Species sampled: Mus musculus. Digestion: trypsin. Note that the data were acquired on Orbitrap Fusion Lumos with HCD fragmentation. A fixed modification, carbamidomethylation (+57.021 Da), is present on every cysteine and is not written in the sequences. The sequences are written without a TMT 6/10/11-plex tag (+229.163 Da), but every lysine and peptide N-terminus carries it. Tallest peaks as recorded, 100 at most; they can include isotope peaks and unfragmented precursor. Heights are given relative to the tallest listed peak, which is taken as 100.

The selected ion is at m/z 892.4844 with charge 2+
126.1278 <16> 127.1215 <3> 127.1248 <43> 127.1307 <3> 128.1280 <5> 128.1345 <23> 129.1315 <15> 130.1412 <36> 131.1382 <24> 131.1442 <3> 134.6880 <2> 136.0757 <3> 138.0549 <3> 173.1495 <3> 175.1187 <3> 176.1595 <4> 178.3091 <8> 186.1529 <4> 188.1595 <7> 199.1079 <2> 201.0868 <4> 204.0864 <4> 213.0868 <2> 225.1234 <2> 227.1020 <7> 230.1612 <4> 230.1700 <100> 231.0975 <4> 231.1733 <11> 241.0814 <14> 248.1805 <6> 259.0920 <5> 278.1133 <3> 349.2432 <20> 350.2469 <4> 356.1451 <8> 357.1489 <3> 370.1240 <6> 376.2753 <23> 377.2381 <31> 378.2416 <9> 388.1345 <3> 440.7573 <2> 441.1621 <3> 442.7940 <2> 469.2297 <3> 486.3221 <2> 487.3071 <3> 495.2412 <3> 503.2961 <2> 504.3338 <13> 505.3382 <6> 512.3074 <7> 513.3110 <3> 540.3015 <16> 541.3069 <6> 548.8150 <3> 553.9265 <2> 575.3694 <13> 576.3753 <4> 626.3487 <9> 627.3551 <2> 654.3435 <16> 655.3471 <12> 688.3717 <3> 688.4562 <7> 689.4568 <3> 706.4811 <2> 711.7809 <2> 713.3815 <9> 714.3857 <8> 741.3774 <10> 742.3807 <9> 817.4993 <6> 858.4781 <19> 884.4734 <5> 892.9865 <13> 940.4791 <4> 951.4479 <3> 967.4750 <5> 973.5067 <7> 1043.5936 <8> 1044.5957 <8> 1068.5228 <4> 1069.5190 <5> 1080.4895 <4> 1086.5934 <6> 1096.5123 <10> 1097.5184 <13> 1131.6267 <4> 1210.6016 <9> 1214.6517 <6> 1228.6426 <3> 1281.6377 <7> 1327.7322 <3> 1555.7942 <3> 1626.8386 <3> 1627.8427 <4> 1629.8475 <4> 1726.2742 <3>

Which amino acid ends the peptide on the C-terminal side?
Lysine, written K.

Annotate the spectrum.
376.28,y1 +K
504.33,y2 +Q
575.37,y3 +A
688.46,y4 +L
817.50,y5 +E
1043.59,y7 +PE
377.24,b1 +F
540.30,b2 +Y
654.34,b3 +N
741.38,b4 +S
967.48,b6 +PE
1096.51,b7 +E
486.32,y2-H2O
487.31,y2-NH3
349.24,a1
512.31,a2
626.35,a3
713.38,a4
1068.52,a7
356.15,PEE internal
469.23,PEEL internal
136.08,immonium Y
230.17,tag ion
126.13,reporter ion
127.12,reporter ion
127.12,reporter ion
127.13,reporter ion
128.13,reporter ion
128.13,reporter ion
129.13,reporter ion
130.14,reporter ion
131.14,reporter ion
131.14,reporter ion
231.17,tag ion isotope
350.25,a1 isotope
357.15,PEE internal isotope
378.24,b1 isotope
505.34,y2 isotope
513.31,a2 isotope
541.31,b2 isotope
576.38,y3 isotope
627.36,a3 isotope
655.35,b3 isotope
689.46,y4 isotope
714.39,a4 isotope
742.38,b4 isotope
1044.60,y7 isotope
1069.52,a7 isotope
1097.52,b7 isotope

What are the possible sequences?
FYNSPEELAQK
Conf.: 99%
Other candidates: n/a

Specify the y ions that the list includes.
y1, y2, y3, y4, y5 and y7.

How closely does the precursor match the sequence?
Using the theoretical m/z of 892.4852, one obtains an error of -0.9 ppm.

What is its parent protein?
Diamine oxidase [copper-containing] (Aoc1, Q8JZQ5), residues 242 to 252; the same sequence is also encoded elsewhere (other genes: 1).